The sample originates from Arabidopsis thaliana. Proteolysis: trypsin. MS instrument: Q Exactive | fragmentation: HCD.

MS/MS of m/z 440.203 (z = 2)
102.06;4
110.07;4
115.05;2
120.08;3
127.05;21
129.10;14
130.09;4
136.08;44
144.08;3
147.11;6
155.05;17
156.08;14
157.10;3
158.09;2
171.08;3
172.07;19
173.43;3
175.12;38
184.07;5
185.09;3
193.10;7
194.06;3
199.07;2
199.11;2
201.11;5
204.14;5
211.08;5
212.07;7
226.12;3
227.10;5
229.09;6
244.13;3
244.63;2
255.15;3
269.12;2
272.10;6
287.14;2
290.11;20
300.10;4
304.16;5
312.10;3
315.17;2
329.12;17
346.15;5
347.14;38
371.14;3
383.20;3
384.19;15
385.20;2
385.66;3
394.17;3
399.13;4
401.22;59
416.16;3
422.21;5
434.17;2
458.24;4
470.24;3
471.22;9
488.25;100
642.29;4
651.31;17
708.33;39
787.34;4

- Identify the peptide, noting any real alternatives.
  {"GNGYSPER": 0.99}

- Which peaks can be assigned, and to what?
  [(102.06, "immonium E"), (136.08, "immonium Y"), (144.08, "a2"), (155.05, "b2-NH3"), (157.10, "int(SP-CO)"), (158.09, "y1-NH3"), (172.07, "b2"), (175.12, "y1"), (185.09, "int(SP)"), (199.11, "int(PE-CO)"), (211.08, "b3-H2O"), (212.07, "b3-NH3"), (227.10, "int(PE)"), (229.09, "b3"), (244.63, "y4²⁺"), (287.14, "y2-NH3"), (304.16, "y2"), (383.20, "y3-H2O"), (384.19, "y3-NH3"), (401.22, "y3"), (470.24, "y4-H2O"), (471.22, "y4-NH3"), (488.25, "y4"), (651.31, "y5"), (708.33, "y6")]